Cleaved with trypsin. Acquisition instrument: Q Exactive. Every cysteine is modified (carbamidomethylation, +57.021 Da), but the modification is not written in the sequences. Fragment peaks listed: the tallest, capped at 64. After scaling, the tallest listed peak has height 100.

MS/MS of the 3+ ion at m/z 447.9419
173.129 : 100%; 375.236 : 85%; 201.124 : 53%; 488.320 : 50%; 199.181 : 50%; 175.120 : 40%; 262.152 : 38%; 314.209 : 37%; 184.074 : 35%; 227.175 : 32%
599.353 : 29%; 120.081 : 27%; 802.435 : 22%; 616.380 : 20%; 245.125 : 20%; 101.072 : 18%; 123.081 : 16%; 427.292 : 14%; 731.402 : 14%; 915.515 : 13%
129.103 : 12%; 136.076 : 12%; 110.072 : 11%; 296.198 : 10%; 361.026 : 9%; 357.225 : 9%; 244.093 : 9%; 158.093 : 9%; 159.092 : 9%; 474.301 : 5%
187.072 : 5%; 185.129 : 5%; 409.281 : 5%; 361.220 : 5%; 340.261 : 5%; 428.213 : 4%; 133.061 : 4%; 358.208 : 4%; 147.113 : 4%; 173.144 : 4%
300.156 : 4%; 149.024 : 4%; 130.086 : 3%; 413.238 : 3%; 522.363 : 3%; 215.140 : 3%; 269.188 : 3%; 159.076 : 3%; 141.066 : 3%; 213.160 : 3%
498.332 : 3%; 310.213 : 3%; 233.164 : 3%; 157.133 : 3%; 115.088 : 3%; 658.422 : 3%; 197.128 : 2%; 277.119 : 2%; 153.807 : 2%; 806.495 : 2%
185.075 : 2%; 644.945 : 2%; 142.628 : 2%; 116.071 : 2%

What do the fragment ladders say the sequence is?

Neutral mass 1340.804 Da (precursor m/z 447.9419, 3+).

For the y series, read from the C-terminus and start from water plus a proton (19.018):
y1 175.120: +156.102 = R
y2 262.152: +87.032 = S
y3 375.236: +113.084 = L/I
y4 488.320: +113.084 = L/I
y5 616.380: +128.060 = Q
y6 731.402: +115.022 = D
The gap from the last y ion to the whole peptide (MH+) is 610.41, which corresponds to an open gap

With a proton (1.007) as the starting point, the b ladder from the N-terminus reads:
b2 201.124: +200.117 = perhaps L/I + S, or T + V (order unknown)
b3 314.209: +113.085 = L/I
b4 427.292: +113.083 = L/I

Between the cleavages of b 427.292 and y 731.402, by the precursor mass: 184.12 = perhaps A + L/I (order unknown)

Result: [gap 200.117]LL[gap 184.12]DQLLSR, incomplete where a mass is shown. I and L are not distinguished.

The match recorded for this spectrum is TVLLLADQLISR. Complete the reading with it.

TV accounts for the 200.117 gap (calc. 200.116).
LA accounts for the 184.12 gap (calc. 184.121).
Peptide mass: 1340.803 Da (calculated).

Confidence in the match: 0.99
Labelled peaks: 173.13 [a2], 375.24 [y3], 201.12 [b2], 488.32 [y4], 199.18 [int LL-28], 175.12 [y1], 262.15 [y2], 314.21 [b3], 227.18 [int LL], 599.35 [y5-17], 616.38 [y5], 245.13 [y2-17], 101.07 [Q immonium], 427.29 [b4], 731.40 [y6], 296.20 [b3-18], 357.23 [y3-18], 244.09 [int DQ], 158.09 [y1-17], 187.07 [int AD], 185.13 [int LA], 409.28 [b4-18], 340.26 [int LLL], 428.21 [int LADQ], 358.21 [y3-17], 300.16 [int LAD], 413.24 [int LLAD], 522.36 [b5-18], 159.08 [int AD-28], 213.16 [int VL], 157.13 [int LA-28]